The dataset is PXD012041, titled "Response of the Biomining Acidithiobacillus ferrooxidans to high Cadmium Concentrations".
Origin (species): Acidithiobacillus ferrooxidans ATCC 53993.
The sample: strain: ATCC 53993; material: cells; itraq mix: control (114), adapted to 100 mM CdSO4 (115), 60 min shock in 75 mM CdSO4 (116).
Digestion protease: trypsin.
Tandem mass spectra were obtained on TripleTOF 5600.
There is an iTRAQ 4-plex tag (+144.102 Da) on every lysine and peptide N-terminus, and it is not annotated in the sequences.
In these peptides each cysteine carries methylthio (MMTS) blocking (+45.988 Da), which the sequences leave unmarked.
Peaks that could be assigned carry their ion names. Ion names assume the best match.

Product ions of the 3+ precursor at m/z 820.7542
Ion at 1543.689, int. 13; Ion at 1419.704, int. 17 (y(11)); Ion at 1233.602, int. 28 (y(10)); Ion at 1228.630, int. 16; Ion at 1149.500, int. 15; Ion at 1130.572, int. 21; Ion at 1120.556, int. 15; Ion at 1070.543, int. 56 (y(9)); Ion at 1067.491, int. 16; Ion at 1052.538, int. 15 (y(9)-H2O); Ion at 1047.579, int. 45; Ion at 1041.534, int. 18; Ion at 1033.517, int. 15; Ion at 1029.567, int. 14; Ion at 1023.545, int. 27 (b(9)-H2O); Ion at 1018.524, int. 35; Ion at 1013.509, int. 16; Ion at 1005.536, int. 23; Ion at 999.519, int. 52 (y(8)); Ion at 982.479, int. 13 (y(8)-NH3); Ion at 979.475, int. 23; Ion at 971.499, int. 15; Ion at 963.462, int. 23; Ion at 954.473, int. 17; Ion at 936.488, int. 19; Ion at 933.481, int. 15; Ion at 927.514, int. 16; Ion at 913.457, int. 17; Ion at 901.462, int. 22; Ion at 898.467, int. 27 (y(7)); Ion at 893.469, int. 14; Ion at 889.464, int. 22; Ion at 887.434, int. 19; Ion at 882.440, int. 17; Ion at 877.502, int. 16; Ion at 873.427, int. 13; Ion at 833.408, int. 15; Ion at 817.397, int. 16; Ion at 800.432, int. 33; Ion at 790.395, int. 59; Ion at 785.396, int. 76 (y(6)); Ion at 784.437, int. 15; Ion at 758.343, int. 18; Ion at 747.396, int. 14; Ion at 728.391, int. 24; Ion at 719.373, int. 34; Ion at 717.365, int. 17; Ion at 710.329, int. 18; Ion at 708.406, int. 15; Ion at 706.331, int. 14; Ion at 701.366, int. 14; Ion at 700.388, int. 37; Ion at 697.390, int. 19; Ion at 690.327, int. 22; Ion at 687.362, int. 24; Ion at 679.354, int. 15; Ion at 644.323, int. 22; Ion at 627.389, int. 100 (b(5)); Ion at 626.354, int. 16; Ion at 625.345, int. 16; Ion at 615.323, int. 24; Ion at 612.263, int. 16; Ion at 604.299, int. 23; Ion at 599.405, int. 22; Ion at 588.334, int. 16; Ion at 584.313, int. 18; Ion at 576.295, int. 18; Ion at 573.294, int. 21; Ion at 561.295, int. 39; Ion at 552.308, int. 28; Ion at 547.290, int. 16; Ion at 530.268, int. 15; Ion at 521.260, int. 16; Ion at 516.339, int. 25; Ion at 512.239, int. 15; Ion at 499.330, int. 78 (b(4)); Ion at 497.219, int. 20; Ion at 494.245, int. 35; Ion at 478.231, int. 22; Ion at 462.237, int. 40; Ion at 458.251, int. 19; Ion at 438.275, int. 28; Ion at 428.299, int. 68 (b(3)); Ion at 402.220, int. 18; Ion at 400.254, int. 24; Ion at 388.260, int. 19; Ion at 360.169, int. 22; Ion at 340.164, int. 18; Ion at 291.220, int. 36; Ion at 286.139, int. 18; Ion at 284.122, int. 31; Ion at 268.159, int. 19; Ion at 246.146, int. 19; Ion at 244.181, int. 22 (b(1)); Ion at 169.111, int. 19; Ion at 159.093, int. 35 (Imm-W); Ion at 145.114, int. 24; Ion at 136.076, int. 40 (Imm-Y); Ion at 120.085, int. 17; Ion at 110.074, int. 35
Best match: VLAAQPETSWYATLYQATFR, 99%
Formula: C112[13C]3H170N27[15N]O32
Calculated mass: 2459.2607 Da
Error: -8.1 ppm
Matched intensity: 27%
Taxon: Acidithiobacillus ferrooxidans
Precursor neutral mass: 2459.241 Da